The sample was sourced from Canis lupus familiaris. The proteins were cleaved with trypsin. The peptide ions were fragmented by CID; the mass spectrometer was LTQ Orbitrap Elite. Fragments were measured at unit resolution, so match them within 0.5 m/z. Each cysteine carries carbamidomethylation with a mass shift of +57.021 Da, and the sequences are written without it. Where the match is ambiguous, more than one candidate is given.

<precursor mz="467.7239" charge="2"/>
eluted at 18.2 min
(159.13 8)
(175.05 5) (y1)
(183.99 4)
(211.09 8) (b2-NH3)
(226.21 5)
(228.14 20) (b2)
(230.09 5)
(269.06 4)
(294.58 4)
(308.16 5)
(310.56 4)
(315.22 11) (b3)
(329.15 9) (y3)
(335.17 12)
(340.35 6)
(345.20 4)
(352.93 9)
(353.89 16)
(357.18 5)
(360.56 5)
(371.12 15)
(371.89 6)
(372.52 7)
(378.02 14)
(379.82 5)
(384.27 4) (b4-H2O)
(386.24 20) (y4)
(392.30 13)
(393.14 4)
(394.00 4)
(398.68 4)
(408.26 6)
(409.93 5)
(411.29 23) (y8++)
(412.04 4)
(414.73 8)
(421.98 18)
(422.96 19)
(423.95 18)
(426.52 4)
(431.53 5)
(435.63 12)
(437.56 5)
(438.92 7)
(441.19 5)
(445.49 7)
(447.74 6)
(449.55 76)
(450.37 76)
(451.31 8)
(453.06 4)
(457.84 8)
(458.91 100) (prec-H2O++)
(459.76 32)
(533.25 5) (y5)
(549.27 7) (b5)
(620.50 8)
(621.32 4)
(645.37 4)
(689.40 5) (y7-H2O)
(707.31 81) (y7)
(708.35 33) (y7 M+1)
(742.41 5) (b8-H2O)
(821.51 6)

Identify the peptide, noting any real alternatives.
LNSSM(ox)GPGR - very strong

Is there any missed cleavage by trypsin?
No.

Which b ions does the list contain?
b2, b3 and b5.